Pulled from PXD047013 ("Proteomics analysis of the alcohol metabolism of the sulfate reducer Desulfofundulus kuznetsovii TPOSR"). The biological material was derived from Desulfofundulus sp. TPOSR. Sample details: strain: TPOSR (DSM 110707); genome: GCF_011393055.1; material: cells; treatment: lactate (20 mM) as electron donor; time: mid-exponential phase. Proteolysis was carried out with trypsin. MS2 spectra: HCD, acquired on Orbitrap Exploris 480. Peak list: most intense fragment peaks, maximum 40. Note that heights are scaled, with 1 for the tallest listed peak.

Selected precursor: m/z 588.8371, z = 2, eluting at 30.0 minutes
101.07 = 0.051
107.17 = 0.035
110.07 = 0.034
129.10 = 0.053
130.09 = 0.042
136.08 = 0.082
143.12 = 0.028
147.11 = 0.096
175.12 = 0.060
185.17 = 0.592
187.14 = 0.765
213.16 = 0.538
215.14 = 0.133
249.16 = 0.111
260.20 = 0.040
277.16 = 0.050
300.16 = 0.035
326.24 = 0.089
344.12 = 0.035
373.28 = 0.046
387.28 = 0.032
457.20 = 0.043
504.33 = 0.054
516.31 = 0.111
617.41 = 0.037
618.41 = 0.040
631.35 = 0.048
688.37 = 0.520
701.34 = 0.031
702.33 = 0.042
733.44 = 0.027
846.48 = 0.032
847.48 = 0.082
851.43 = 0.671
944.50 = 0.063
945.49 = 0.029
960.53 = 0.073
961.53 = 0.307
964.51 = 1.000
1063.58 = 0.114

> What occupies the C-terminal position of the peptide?
Arginine [R].

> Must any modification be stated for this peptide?
The answer is no.

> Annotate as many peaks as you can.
{"y1 +R": 175.12, "y3 +VL": 387.28, "y4 +E": 516.31, "y5 +D": 631.35, "y6 +G": 688.37, "y7 +Y": 851.43, "y8 +L": 964.51, "y9 +V": 1063.58, "b2 +IV": 213.16, "b3 +L": 326.24, "a2": 185.17, "int. LY-CO": 249.16, "int. LY": 277.16, "Imm-Y": 136.08}

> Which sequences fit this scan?
IVLYGDEVLR
How sure: very high, 99%